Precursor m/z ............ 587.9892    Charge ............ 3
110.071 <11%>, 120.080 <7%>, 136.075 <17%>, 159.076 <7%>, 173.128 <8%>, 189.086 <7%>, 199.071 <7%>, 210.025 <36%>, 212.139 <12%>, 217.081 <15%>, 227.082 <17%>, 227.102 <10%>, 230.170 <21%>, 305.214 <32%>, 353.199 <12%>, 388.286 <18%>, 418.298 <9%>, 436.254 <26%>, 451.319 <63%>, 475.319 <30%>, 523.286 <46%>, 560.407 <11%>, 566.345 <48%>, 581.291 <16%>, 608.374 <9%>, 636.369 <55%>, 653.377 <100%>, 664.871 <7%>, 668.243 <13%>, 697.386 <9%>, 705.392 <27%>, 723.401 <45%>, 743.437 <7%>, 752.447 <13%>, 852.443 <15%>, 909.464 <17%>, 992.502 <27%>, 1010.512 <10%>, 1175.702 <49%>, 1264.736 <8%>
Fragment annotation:
* 451.319 = y(1) +K[TMTpro]
* 566.345 = y(2) +D
* 653.377 = y(3) +S
* 752.447 = y(4) +V
* 436.254 = b(1) +[TMTpro]-M
* 523.286 = b(2) +S
* 636.369 = b(3) +I
* 723.401 = b(4) +S
* 852.443 = b(5) +E
* 909.464 = b(6) +G
* 1010.512 = b(7) +T
* 705.392 = b(4)-H2O
* 992.502 = b(7)-H2O
* 608.374 = a(3)
* 159.076 = int(GT)
* 189.086 = int(SE-CO)
* 199.071 = int(SE-H2O)
* 217.081 = int(SE)
* 305.214 = whole tag
Peptide call: [TMTpro]-MSISEGTVSDK[TMTpro]
Confidence: almost certain, 99%
Elemental formula: C62[13C]14H130N14[15N]4O26S; Mass error: -1.0 ppm; Matched intensity: 64%; Backbone bonds with an ion: 10 of 10; Taxon: Rattus norvegicus

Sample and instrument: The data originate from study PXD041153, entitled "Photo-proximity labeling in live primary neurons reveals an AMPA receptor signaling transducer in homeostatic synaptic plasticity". Source species: Rattus norvegicus. The sample: material: primary neurons. Proteins were proteolysed with trypsin. Mass spectrometer used: Orbitrap Exploris 480. Fragment m/z values are singly charged equivalents where a charge could be assigned, and as recorded otherwise.